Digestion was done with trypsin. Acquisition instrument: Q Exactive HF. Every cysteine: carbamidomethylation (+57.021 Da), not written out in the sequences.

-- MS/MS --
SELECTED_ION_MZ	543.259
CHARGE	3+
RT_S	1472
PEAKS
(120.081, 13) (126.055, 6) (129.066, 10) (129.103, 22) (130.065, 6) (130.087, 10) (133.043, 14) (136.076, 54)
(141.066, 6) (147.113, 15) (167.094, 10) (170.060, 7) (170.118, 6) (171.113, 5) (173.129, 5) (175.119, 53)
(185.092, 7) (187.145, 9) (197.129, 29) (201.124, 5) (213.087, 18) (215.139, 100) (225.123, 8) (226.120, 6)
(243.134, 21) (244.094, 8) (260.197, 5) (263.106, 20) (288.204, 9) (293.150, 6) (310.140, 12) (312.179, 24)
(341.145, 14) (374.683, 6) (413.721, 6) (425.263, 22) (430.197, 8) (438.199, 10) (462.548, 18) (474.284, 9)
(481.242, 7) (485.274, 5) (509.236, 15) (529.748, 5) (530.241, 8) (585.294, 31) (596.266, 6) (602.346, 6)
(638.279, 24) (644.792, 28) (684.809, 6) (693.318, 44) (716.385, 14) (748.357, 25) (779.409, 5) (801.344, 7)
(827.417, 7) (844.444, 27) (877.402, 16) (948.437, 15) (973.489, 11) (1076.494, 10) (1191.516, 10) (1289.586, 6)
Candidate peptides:
#1 ELPPDQAEYCIHR: very high, 99%
Monoisotopic mass: 1626.7460 Da | Precursor neutral mass: 1626.755 Da | Order not shown by the fragments: E1-L2
Fragment matches: 133.043 (imm. C(cam)); 136.076 (imm. Y); 175.119 (y1); 185.092 (internal-PD-28); 213.087 (internal-PD); 215.139 (a2); 225.123 (b2-18); 243.134 (b2); 244.094 (internal-DQ); 293.150 (y4^2); 310.140 (internal-PPD); 312.179 (y2); 341.145 (internal-PDQ); 374.683 (y5^2); 425.263 (y3); 430.197 (y6-18^2); 438.199 (internal-PPDQ); 462.548 (y11^3); 509.236 (internal-PPDQA); 529.748 (y8-18^2); 530.241 (y8-17^2); 585.294 (y4); 596.266 (y9^2); 638.279 (internal-PPDQAE); 644.792 (y10^2); 684.809 (y11-17^2); 693.318 (y11^2); 748.357 (y5); 877.402 (y6); 948.437 (y7); 1076.494 (y8); 1191.516 (y9)